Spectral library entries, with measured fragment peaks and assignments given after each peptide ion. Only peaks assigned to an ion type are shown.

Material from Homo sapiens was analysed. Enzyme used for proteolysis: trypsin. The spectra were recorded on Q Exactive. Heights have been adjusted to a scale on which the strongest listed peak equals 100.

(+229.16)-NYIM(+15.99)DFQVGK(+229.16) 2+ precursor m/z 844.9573
- x 120.081; abundance 12; id imm F
- x 230.170; abundance 100; id tag ion
- x 276.134; abundance 5; id FQ internal
- x 316.218; abundance 21; id a1
- x 344.213; abundance 65; id b1
- x 376.276; abundance 19; id y1
- x 433.297; abundance 37; id y2
- x 479.281; abundance 43; id a2
- x 507.276; abundance 47; id b2
- x 532.365; abundance 21; id y3
- x 592.365; abundance 27; id a3
- x 620.361; abundance 23; id b3
- x 643.398; abundance 3; id y4-NH3
- x 660.423; abundance 9; id y4
- x 703.397; abundance 5; id b4-CH4SO
- x 807.492; abundance 14; id y5
- x 818.424; abundance 29; id b5-CH4SO
- x 882.421; abundance 3; id b5
- x 922.519; abundance 6; id y6
- x 965.494; abundance 7; id b6-CH4SO
- x 1005.555; abundance 9; id y7-CH4SO
- x 1093.551; abundance 6; id b7-CH4SO
- x 1118.643; abundance 2; id y8-CH4SO
Estimated confidence: 99%

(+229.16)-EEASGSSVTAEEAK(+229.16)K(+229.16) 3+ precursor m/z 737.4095
- x 102.055; abundance 4; id imm E
- x 201.087; abundance 4; id EA internal
- x 230.170; abundance 100; id tag ion
- x 331.218; abundance 19; id a1
- x 359.213; abundance 30; id b1
- x 367.273; abundance 5; id y2++
- x 376.276; abundance 36; id y1
- x 460.261; abundance 11; id a2
- x 488.255; abundance 28; id b2
- x 531.297; abundance 7; id a3
- x 559.292; abundance 23; id b3
- x 618.327; abundance 4; id a4
- x 646.326; abundance 17; id b4
- x 703.346; abundance 18; id b5
- x 733.533; abundance 5; id y2
- x 762.388; abundance 5; id a6
- x 772.366; abundance 6; id b6-H2O
- x 790.377; abundance 23; id b6
- x 804.572; abundance 19; id y3
- x 849.415; abundance 9; id a7
- x 859.400; abundance 16; id b7-H2O
- x 877.410; abundance 31; id b7
- x 933.611; abundance 21; id y4
- x 958.473; abundance 6; id b8-H2O
- x 976.477; abundance 11; id b8
- x 1062.655; abundance 14; id y5
- x 1077.521; abundance 5; id b9
- x 1133.693; abundance 8; id y6
- x 1234.739; abundance 19; id y7
- x 1651.926; abundance 6; id y12
Estimated confidence: 99%

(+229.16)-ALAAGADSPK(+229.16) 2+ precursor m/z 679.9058
- x 185.128; abundance 4; id LA internal
- x 200.103; abundance 2; id AAG internal
- x 230.170; abundance 100; id tag ion
- x 244.093; abundance 4; id GAD internal
- x 273.213; abundance 34; id a1
- x 301.208; abundance 59; id b1
- x 376.276; abundance 24; id y1
- x 386.297; abundance 13; id a2
- x 414.292; abundance 43; id b2
- x 457.334; abundance 7; id a3
- x 473.329; abundance 41; id y2
- x 485.329; abundance 36; id b3
- x 528.373; abundance 3; id a4
- x 542.350; abundance 3; id y3-H2O
- x 556.366; abundance 16; id b4
- x 560.361; abundance 34; id y3
- x 613.387; abundance 17; id b5
- x 656.428; abundance 4; id a6
- x 675.387; abundance 7; id y4
- x 684.424; abundance 6; id b6
- x 785.431; abundance 2; id y6-H2O
- x 799.451; abundance 28; id b7
- x 803.445; abundance 7; id y6
- x 858.490; abundance 5; id a8
- x 868.469; abundance 2; id b8-H2O
- x 874.485; abundance 10; id y7
- x 886.484; abundance 8; id b8
- x 945.521; abundance 9; id y8
Estimated confidence: 99%

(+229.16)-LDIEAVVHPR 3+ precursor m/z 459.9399
- x 102.055; abundance 17; id imm E
- x 110.071; abundance 33; id imm H
- x 143.118; abundance 4; id AV-CO internal
- x 158.092; abundance 3; id y1-NH3
- x 171.113; abundance 3; id AV internal
- x 175.118; abundance 29; id y1
- x 205.119; abundance 8; id y3++
- x 230.170; abundance 17; id tag ion
- x 235.119; abundance 4; id HP internal
- x 237.134; abundance 9; id VH internal
- x 254.653; abundance 2; id y4++
- x 255.145; abundance 17; id y2-NH3
- x 272.172; abundance 42; id y2
- x 315.260; abundance 4; id a1
- x 336.203; abundance 4; id VVH internal
- x 343.254; abundance 11; id b1
- x 392.202; abundance 4; id y3-NH3
- x 407.242; abundance 3; id AVVH internal
- x 409.230; abundance 24; id y3
- x 458.281; abundance 100; id b2
- x 508.299; abundance 35; id y4
- x 543.370; abundance 6; id a3
- x 571.365; abundance 34; id b3
- x 607.367; abundance 14; id y5
- x 672.412; abundance 11; id a4
- x 678.404; abundance 24; id y6
- x 700.408; abundance 65; id b4
- x 743.450; abundance 8; id a5
- x 771.445; abundance 32; id b5
- x 807.448; abundance 3; id y7
- x 842.514; abundance 3; id a6
- x 870.515; abundance 6; id b6
- x 969.585; abundance 2; id b7
Estimated confidence: 99%